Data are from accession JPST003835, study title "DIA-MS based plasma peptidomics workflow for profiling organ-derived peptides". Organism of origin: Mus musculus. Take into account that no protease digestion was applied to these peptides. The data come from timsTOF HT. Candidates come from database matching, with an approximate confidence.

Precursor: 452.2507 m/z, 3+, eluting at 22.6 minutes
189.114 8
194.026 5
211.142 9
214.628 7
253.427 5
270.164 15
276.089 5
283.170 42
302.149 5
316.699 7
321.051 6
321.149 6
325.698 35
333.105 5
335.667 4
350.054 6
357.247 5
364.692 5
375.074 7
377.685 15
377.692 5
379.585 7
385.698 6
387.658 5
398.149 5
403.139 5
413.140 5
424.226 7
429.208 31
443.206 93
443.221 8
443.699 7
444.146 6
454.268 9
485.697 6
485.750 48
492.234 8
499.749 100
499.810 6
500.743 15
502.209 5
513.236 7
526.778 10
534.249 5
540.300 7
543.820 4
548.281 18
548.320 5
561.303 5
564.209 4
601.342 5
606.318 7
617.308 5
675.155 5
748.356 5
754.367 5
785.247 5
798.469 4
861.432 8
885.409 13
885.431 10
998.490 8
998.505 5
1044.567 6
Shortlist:
- HMESRIMIPLK	99%
PTMs: none | Elemental formula: C59H103N17O15S2 | Share of listed intensity explained: 37% | Bond coverage: 7 of 10 | Taxon: Mus musculus | Precursor neutral mass: 1353.730 Da | Order not fixed by the main ion series: H1-M2, S4-R5, L10-K11
What each peak is:
| m/z | ion |
|---|---|
| 321.15 | b(5)++ |
| 357.25 | y(3) |
| 377.69 | b(6)++ |
| 398.15 | b(3) |
| 443.21 | b(7)++ |
| 499.75 | b(8)++ |
| 543.82 | y(9)++ |
| 548.28 | b(9)++ |
| 754.37 | b(6) |
| 885.41 | b(7) |
| 998.49 | b(8) |